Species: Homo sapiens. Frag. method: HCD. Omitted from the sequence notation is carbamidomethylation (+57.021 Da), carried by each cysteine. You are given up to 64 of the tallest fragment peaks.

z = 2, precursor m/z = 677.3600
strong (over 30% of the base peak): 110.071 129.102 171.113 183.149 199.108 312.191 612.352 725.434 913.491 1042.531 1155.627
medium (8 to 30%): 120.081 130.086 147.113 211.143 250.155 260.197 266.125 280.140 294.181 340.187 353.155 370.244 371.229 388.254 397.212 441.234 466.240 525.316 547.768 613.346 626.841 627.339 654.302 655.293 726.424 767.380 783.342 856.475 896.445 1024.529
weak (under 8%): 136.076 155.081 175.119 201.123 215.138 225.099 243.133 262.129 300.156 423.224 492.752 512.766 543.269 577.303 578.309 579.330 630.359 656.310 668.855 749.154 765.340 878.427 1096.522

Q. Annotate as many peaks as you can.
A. y1 +K at 147.113, y2 +L at 260.197, y3 +Q at 388.254, y4 +H at 525.316, y5 +S at 612.352, y6 +L at 725.434, y7 +M at 856.475, y8 +G at 913.491, y9 +E at 1042.531, y10 +I at 1155.627, y10++ at 578.309, y11++ +P at 626.841, b2 +TP at 199.108, b3 +I at 312.191, b4 +E at 441.234, b10++ at 547.768, y1-H2O at 129.102, y1-NH3 at 130.086, y3-H2O at 370.244, y3-NH3 at 371.229, y9-H2O at 1024.529, y9-H2O++ at 512.766, b3-H2O at 294.181, b4-H2O at 423.224, a2 at 171.113, p-NH3++ at 668.855, PI-CO internal at 183.149, LS internal at 201.123, PI internal at 211.143, IE-CO internal at 215.138, SH internal at 225.099, IE internal at 243.133, HQ internal at 266.125, IEG internal at 300.156, PIE internal at 340.187, SHQ internal at 353.155, LSHQ internal at 466.240, imm. H at 110.071, y11++ isotope at 627.339

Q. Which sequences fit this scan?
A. TPIEGMLSHQLK
P(correct): 0.99
Not ruled out: none found

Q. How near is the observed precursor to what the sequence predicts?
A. Calc. m/z 677.3634, error -5.0 ppm.